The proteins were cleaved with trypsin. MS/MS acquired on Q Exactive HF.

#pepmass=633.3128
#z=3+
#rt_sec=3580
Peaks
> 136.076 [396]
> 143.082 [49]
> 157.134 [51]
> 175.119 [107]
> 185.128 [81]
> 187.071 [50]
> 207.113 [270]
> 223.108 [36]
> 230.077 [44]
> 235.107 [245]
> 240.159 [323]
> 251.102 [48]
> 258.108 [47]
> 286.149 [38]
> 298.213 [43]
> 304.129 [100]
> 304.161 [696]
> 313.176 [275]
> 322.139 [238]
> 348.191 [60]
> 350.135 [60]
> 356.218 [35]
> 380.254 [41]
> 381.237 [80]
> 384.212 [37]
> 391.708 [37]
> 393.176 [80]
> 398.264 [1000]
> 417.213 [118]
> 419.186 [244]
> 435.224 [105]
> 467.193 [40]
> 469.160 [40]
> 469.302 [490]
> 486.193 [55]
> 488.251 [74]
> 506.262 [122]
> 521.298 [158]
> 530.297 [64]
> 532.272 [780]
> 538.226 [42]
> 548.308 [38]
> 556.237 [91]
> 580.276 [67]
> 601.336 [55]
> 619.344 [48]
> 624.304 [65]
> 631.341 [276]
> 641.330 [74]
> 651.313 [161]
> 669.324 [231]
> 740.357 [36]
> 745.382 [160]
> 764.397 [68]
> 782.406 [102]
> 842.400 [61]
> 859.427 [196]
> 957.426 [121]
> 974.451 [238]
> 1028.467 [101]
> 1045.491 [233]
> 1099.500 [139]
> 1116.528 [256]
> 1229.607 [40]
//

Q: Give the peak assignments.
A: 175.119 = y1+ +R, 304.161 = y2+ +E, 419.186 = y3+ +D, 532.272 = y4+ +L, 631.341 = y5+ +V, 745.382 = y6+ +N, 859.427 = y7+ +N, 974.451 = y8+ +D, 1045.491 = y9+ +A, 1116.528 = y10+ +A, 1229.607 = y11+ +I, 235.107 = b2+ +YA, 322.139 = b3+ +S, 556.237 = b5+ +YA, 669.324 = b6+ +L, 782.406 = b7+ +I, 286.149 = y2-H2O+, 842.400 = y7-NH3+, 957.426 = y8-NH3+, 1028.467 = y9-NH3+, 1099.500 = y10-NH3+, 304.129 = b3-H2O+, 467.193 = b4-H2O+, 538.226 = b5-H2O+, 651.313 = b6-H2O+, 764.397 = b7-H2O+, 207.113 = a2+, 641.330 = a6+, 143.082 = int AA, 157.134 = int AL-CO, 185.128 = int AL, 187.071 = int AD, 223.108 = int SY-CO, 230.077 = int DN, 251.102 = int SY, 258.108 = int AAD, 298.213 = int ALI, 348.191 = int YAL, 393.176 = int ASYA, 435.224 = int SYAL, 136.076 = imm. Y

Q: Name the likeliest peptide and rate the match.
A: YASYALIAADNNVLDER
ID confidence: 99%
Other candidates: nothing close

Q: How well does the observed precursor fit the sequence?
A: With a calculated m/z of 633.3145, the error comes to -2.7 ppm.

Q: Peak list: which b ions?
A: b2, b3, b5, b6 and b7.

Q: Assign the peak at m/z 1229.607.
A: The peak at m/z 1229.607 is the ion y11+, which here means the last 11 residues (IAADNNVLDER), charge 1+.

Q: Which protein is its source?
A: Allophycocyanin subunit beta-18 (apcF, P74551), residues 92 to 108.